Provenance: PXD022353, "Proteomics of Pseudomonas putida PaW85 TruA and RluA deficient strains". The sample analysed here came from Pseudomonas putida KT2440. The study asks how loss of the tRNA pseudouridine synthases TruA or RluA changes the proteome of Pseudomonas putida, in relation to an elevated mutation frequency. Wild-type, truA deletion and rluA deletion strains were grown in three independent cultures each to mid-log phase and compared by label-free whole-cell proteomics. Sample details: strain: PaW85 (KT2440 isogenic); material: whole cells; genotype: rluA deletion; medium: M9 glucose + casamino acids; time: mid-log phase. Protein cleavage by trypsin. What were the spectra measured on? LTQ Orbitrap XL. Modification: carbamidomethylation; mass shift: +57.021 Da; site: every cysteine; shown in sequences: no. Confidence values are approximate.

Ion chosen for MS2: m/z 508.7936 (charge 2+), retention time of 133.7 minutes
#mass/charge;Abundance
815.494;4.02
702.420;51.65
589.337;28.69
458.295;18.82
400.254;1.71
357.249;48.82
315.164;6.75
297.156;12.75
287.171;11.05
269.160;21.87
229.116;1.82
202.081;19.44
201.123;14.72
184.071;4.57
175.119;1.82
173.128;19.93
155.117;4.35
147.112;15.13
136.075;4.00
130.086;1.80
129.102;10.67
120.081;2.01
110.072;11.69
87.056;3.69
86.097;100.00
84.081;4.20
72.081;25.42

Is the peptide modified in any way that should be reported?
No.

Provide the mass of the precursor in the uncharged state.
Multiplying (m/z − 1.00728) by 2 gives a neutral mass of 1015.573 Da.

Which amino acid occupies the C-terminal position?
K (lysine).

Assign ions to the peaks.
147.112 y1 +K; 357.249 y3 +PL; 458.295 y4 +T; 589.337 y5 +M; 702.420 y6 +L; 815.494 y7 +L; 202.081 b3 +GGS; 315.164 b4 +L; 129.102 y1-H2O; 130.086 y1-NH3; 184.071 b3-H2O; 297.156 b4-H2O; 87.056 a2; 287.171 a4; 173.128 internal SL-CO; 201.123 internal SL; 84.081 imm K-NH3; 86.097 imm L/I

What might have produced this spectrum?
- GGSLLMTPLK (0.99)

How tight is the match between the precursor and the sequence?
Error -0.9 ppm vs. calculated m/z 508.7941.